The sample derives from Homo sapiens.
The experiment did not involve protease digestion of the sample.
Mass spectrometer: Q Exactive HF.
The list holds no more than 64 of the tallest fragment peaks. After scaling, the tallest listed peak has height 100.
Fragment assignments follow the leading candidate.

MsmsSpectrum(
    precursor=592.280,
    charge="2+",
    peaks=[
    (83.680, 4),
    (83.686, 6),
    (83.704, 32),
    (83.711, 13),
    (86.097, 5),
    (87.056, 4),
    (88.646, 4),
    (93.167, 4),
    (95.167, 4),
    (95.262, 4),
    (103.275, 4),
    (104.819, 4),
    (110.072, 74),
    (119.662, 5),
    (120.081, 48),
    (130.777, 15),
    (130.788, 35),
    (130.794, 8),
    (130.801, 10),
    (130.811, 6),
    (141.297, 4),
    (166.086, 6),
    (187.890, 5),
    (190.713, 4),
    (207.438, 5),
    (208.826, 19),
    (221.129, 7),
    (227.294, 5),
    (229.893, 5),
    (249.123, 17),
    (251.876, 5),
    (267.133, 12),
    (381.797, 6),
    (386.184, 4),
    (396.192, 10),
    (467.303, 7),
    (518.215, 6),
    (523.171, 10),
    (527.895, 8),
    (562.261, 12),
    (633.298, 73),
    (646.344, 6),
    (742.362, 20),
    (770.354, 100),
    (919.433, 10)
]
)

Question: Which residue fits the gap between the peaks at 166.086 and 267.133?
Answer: Gap: 101.047 | Match: threonine (T) | Residue mass: 101.048

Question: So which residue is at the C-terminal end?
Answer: Phenylalanine [F].

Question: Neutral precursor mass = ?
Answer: Take the m/z, subtract 1.00728, multiply what remains by 2, and you get 1182.545 Da.

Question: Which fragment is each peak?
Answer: y1 (166.086); y2 (267.133); b4 (562.261); b5 (633.298); b6 (770.354); y2-H2O (249.123); y3-H2O (396.192); a6 (742.362); int. HFT (386.184); Imm-H (110.072); Imm-F (120.081)

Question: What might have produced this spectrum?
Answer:
- RFEEAHFTF - secure, 99%